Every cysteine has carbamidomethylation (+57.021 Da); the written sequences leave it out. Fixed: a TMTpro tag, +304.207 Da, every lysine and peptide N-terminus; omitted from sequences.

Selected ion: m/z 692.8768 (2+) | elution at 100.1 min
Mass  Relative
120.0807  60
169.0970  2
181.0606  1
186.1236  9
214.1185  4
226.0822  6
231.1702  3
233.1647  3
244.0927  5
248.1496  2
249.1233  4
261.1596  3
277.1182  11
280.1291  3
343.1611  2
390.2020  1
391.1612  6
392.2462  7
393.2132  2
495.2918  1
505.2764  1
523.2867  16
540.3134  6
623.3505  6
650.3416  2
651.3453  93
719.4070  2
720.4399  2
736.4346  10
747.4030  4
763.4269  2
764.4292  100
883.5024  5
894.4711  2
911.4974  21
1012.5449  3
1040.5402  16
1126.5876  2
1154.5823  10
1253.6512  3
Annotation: y2 at 231.1702 | b1 at 392.2462 | b2 at 523.2867 | b3 at 651.3453 | b4 at 764.4292 | b5 at 911.4974 | b6 at 1040.5402 | b7 at 1154.5823 | b8 at 1253.6512 | b2-H2O at 505.2764 | b4-NH3 at 747.4030 | b5-NH3 at 894.4711 | a2 at 495.2918 | a3 at 623.3505 | a4 at 736.4346 | a5 at 883.5024 | a6 at 1012.5449 | a7 at 1126.5876 | NV-CO internal at 186.1236 | NV internal at 214.1185 | EN-H2O internal at 226.0822 | LF-CO internal at 233.1647 | EN internal at 244.0927 | FE-CO internal at 249.1233 | LF internal at 261.1596 | FE internal at 277.1182 | ENV internal at 343.1611 | LFE internal at 390.2020 | FEN internal at 391.1612 | immonium F at 120.0807
Assignment: SMQLFENVI - 99%
Elemental formula: C56[13C]7H102N12[15N]2O18S
Calculated mass: 1383.7393 Da
Intensity explained: 95%

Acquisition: The sample originates from Rattus norvegicus. Recorded for this sample: material: hippocampus; time: aged (70 weeks old at start); tmt mix: ethanol gavage and water gavage rats; fraction: 6. enzyme=trypsin. Instrument used: Q Exactive HF.